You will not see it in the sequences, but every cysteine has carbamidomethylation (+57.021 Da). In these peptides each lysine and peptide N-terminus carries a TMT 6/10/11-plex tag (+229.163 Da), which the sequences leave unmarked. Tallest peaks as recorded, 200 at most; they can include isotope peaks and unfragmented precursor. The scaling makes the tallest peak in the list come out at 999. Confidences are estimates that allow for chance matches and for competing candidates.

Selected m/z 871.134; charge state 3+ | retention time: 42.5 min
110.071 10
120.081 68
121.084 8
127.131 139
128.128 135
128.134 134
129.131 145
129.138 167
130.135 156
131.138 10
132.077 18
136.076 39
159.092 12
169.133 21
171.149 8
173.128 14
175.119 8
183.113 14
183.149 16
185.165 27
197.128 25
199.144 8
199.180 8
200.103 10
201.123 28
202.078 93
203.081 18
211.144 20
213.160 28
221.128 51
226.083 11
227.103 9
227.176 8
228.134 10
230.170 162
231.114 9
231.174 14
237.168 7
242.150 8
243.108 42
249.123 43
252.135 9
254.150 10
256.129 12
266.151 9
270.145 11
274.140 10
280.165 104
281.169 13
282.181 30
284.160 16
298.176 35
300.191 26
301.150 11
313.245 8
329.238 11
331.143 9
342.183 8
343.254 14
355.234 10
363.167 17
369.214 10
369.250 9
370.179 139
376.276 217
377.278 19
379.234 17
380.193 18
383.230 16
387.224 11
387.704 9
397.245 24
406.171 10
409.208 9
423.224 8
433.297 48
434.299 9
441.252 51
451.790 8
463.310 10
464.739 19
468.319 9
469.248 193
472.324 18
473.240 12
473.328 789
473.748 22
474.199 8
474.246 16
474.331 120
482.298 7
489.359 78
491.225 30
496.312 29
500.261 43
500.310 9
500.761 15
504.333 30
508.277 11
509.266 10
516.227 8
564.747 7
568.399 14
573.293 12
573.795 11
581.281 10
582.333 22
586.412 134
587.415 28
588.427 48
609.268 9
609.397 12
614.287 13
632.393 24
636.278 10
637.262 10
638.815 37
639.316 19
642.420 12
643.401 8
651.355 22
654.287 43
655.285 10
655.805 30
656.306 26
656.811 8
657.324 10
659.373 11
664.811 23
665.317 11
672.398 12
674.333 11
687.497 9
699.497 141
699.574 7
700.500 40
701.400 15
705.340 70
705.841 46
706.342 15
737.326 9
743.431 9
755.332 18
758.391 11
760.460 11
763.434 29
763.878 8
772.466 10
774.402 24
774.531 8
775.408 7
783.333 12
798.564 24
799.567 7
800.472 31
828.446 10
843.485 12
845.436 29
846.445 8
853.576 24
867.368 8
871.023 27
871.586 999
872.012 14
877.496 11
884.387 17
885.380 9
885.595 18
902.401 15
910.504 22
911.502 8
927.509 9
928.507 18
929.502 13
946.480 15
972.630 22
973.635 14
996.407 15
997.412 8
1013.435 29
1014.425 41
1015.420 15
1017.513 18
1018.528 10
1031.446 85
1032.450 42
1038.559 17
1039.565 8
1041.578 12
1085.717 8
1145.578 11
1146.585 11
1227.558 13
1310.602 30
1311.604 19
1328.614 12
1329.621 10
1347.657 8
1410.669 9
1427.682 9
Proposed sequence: VAMQDATAQMALLQFMQAGK
Probability: 90%
Elemental formula: C108[13C]8H193N27[15N]2O32S3 | Theoretical neutral mass: 2610.3738 Da | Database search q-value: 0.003 | Order taken from the database: A2-Q4, M10-A11
Peak assignments:
120.081 imm. F
121.084 imm. F M+1
127.131 reporter ion
128.128 reporter ion
128.134 reporter ion
129.131 reporter ion
129.138 reporter ion
130.135 reporter ion
131.138 reporter ion
230.170 whole tag
231.174 whole tag M+1
329.238 b1
376.276 y1
377.278 y1 M+1
433.297 y2
434.299 y2 M+1
504.333 y3
632.393 y4
659.373 b4
763.434 y5
774.402 b5
775.408 b5 M+1
845.436 b6
846.445 b6 M+1
910.504 y6
911.502 y6 M+1
946.480 b7
1017.513 b8
1038.559 y7
1039.565 y7 M+1
1145.578 b9
1146.585 b9 M+1
1347.657 b11

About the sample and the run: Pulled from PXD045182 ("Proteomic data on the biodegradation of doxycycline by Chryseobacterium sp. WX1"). The sample was sourced from Chryseobacterium sp. P567. Cells lysed in 8 M urea/1% SDS with sonication, BCA quantified, reduced, alkylated, digested; peptides TMT-labelled, pooled, fractionated by high-pH C18 UPLC; fractions analysed on Orbitrap Exploris 480. Conditions of this sample: strain: WX1; material: cells; time: 24 h; medium: doxycycline degradation medium. The digestion used trypsin. Spectra were acquired by HCD fragmentation; the instrument was Orbitrap Exploris 480.